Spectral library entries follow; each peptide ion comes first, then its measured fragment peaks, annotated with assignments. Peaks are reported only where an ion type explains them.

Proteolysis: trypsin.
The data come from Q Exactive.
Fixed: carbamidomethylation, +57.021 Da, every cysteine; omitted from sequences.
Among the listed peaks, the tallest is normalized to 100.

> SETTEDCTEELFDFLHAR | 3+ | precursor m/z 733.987
175.119|27% y1
185.091|31% internal TT-H2O
189.087|41% a2
199.071|6% b2-H2O
203.102|12% internal TT
209.104|6% internal HA
213.087|6% internal ET-H2O
217.082|45% b2
231.097|14% internal ET
246.156|27% y2
300.119|6% b3-H2O
383.213|34% y3
496.296|28% y4
643.364|85% y5
758.396|73% y6
905.456|100% y7
1018.542|30% y8
1147.593|34% y9
Match confidence: 99%